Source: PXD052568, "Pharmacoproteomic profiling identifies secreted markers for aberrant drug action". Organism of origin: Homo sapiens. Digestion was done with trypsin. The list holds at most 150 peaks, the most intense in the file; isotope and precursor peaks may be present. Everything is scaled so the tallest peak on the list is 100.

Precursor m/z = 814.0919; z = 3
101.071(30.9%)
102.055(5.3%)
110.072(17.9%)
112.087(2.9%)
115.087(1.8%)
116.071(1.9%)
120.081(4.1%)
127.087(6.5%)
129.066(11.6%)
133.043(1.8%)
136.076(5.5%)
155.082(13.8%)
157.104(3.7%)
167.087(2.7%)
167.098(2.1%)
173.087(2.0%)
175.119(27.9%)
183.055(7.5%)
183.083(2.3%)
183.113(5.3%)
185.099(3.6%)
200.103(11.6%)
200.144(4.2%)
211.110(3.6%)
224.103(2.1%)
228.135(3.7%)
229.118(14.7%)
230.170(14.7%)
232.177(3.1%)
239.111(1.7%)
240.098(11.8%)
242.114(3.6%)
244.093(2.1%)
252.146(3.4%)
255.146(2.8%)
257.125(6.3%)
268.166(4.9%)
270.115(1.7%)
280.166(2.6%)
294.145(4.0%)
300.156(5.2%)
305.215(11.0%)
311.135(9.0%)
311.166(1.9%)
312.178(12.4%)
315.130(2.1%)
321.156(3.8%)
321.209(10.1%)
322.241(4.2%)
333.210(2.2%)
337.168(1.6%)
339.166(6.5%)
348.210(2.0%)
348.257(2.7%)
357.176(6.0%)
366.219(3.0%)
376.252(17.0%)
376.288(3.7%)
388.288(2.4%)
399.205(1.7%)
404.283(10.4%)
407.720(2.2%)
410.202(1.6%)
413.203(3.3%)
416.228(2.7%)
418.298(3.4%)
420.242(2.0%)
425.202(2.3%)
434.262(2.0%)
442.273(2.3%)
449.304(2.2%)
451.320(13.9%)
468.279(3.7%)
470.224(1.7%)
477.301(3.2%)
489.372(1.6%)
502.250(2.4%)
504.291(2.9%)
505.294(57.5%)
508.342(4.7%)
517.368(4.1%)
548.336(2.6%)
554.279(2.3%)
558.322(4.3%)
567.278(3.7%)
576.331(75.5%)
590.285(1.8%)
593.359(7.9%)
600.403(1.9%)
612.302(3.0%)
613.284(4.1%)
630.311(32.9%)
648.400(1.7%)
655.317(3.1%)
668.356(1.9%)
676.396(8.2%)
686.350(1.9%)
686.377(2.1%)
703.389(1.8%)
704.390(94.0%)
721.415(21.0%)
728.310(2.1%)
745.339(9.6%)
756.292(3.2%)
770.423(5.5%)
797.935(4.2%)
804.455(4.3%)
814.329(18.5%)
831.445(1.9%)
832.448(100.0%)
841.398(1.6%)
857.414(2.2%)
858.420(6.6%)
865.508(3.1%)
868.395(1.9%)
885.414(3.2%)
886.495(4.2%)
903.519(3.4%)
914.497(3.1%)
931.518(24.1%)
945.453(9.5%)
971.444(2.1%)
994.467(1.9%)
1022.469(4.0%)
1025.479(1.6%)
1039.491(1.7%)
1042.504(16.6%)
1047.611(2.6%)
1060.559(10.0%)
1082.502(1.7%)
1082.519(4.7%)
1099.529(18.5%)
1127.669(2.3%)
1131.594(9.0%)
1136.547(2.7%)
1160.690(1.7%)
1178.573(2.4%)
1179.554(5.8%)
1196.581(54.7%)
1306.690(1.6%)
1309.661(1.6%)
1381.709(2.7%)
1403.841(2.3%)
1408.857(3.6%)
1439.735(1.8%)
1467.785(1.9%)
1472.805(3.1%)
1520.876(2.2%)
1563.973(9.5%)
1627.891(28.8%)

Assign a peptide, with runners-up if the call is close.
#1 (+304.21)-AEAQQVEALPGPSLDQW(+3.99)HR | strong, 90%

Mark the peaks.
101.071,imm. Q
102.055,imm. E
110.072,imm. H
112.087,imm. R-NH3
127.087,PG-CO internal
155.082,PG internal
175.119,y1
200.103,AQ internal
224.103,GPS-H2O internal
228.135,QV internal
229.118,VE internal
242.114,GPS internal
244.093,DQ internal
257.125,QQ internal
268.166,LPG internal
300.156,VEA internal
305.215,intact tag
312.178,y2
339.166,PGPS internal
348.257,a1
357.176,QVE internal
376.252,b1
413.203,PSLD internal
477.301,a2
502.250,y3
505.294,b2
548.336,a3
558.322,b3-H2O
567.278,PGPSLD internal
576.331,b3
590.285,y10-NH3²⁺
612.302,y4-H2O
613.284,y4-NH3
630.311,y4
676.396,a4
686.377,b4-H2O
704.390,b4
728.310,y5-NH3
745.339,y5
804.455,a5
832.448,b5
841.398,y6-NH3
858.420,y6
903.519,a6
914.497,b6-NH3
931.518,b6
945.453,y7
1025.479,y8-NH3
1042.504,y8
1060.559,b7
1082.502,y9-NH3
1099.529,y9
1131.594,b8
1178.573,y10-H2O
1179.554,y10-NH3
1196.581,y10
1309.661,y11

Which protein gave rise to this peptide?
ADP-ribosylation factor-like protein 6-interacting protein 4 (ARL6IP4, Q66PJ3), residues 129 to 147.

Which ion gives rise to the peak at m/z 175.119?
The peak at m/z 175.119 is the ion y1, which here means the last residue (R), charge 1+.

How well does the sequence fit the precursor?
We calculate m/z 814.0895, so the error is +2.9 ppm.

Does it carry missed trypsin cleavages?
No site was missed.